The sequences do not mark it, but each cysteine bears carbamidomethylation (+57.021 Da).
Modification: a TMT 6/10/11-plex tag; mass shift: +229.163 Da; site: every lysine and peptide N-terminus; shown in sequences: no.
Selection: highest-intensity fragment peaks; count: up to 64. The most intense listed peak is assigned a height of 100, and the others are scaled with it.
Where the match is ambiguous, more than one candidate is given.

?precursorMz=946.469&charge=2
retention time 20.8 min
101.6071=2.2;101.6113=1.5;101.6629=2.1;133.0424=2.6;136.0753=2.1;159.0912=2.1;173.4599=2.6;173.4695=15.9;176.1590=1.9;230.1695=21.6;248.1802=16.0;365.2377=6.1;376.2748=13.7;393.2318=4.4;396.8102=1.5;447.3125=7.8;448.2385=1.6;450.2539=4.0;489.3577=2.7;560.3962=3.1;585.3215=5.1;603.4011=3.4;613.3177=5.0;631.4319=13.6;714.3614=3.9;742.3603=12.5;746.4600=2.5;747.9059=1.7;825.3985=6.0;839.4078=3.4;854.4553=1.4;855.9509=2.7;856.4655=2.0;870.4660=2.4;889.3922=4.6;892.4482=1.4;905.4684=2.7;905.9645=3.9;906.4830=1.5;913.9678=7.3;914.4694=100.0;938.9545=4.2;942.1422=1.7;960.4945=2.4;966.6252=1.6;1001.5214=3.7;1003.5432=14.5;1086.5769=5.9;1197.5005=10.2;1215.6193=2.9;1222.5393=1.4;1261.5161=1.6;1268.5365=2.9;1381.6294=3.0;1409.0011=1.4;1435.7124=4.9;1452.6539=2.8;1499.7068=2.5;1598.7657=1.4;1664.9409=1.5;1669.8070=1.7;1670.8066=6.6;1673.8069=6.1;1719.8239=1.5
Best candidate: YGYEM[Oxidation]PCDALAK 0.99
PTMs: oxidation on M5; Calculated monoisotopic mass: 1890.9262 Da; Matched intensity: 69%; Backbone bonds with an ion: 11 of 11; Organism: Chaetomium thermophilum; Measured neutral mass: 1890.923 Da
Fragment assignments:
- y(1), 376.27
- y(2), 447.31
- y(3), 560.40
- y(4), 631.43
- y(5), 746.46
- y(6), 906.48
- y(7), 1003.54
- y(11), 1499.71
- b(1), 393.23
- b(2), 450.25
- b(3), 613.32
- b(4), 742.36
- b(5), 889.39
- b(8), 1261.52
- y(8)-64, 1086.58
- y(9)-64, 1215.62
- y(11)-64, 1435.71
- b(5)-64, 825.40
- b(8)-64, 1197.50
- b(9)-64, 1268.54
- b(10)-64, 1381.63
- a(1), 365.24
- a(3), 585.32
- a(4), 714.36
- precursor-64^2, 914.47
- imm C(cam), 133.04
- imm Y, 136.08
- tag ion, 230.17

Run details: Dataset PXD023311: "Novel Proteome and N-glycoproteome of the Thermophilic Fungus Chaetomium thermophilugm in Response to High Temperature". The sample under study is from Thermochaetoides thermophila. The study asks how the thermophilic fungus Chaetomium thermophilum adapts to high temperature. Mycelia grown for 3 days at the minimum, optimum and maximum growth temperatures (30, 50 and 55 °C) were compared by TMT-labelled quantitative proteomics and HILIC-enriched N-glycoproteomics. The enzyme used for digestion was trypsin. The instrument was Q Exactive Plus, and the fragmentation method was HCD.